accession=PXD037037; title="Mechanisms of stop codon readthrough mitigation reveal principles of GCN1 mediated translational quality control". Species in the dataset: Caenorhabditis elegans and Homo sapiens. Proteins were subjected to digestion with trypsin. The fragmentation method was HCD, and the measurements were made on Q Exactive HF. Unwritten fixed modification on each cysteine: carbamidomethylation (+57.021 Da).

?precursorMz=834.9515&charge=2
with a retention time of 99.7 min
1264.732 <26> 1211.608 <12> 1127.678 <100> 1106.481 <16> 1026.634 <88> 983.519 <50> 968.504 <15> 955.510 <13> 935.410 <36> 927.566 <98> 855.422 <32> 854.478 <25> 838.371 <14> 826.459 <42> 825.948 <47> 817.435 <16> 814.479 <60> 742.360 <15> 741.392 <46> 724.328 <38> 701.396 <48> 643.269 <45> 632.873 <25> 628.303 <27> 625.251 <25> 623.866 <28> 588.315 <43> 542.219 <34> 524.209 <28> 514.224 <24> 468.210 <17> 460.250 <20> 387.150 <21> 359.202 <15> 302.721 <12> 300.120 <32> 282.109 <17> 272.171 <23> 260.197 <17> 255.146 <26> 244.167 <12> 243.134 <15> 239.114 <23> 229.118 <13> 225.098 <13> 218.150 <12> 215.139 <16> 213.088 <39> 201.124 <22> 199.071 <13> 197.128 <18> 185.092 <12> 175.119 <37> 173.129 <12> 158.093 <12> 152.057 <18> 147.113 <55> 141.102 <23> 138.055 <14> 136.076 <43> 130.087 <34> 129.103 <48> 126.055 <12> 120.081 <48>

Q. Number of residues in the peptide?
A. The peptide has 15 residues.

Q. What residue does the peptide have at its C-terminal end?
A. R, arginine.

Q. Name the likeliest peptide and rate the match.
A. (+42.01)-STSSHTVLLIQTSPR
Certainty: very strong
Next best: none

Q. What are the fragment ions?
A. 175.119 y1; 272.171 y2; 359.202 y3; 460.250 y4; 588.315 y5; 701.396 y6; 814.479 y7; 927.566 y8; 1026.634 y9; 1127.678 y10; 1264.732 y11; 632.873 y11++; 542.219 b5; 643.269 b6; 855.422 b8; 968.504 b9; 158.093 y1-NH3; 255.146 y2-NH3; 623.866 y11-H2O++; 213.088 b2-H2O; 300.120 b3-H2O; 387.150 b4-H2O; 524.209 b5-H2O; 625.251 b6-H2O; 724.328 b7-H2O; 514.224 a5; 825.948 p-H2O++; 173.129 internal-TV-CO; 185.092 internal-SP; 201.124 internal-TV; 225.098 internal-SH; 239.114 internal-HT